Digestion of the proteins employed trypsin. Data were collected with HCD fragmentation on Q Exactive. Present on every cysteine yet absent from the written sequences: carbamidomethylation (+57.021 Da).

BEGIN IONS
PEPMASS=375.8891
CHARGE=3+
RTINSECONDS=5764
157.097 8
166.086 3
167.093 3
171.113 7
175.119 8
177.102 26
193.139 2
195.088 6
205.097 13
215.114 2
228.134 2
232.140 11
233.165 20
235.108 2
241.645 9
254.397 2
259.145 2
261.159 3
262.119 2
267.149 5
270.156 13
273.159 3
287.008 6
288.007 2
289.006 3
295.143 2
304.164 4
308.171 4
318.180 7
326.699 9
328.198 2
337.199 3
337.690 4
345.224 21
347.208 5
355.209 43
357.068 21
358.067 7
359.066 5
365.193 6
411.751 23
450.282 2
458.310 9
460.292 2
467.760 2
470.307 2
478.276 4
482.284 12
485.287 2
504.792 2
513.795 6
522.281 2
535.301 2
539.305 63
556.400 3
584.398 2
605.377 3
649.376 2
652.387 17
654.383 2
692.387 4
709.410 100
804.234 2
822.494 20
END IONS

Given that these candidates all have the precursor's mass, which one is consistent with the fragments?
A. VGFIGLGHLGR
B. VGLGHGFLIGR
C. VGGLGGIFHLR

The answer is A. Ion matches (b and y): 17 for A, 8 for B and 4 for C.

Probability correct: 99%
Explained peaks:
b2 157.097
int. GH-28 167.093
int. IG 171.113
y1 175.119
int. GF-28 177.102
int. GH 195.088
int. GF 205.097
y2-17 215.114
int. GLG 228.134
y2 232.140
int. FI-28 233.165
y4^2 241.645
int. FI 261.159
y5^2 270.156
b3 304.164
int. LGH 308.171
int. GFI 318.180
y6^2 326.699
y3-17 328.198
y3 345.224
y7^2 355.209
int. GLGH 365.193
y8^2 411.751
y4 482.284
y9^2 485.287
y10^2 513.795
y5-17 522.281
y5 539.305
y6 652.387
y7-17 692.387
y7 709.410
y8 822.494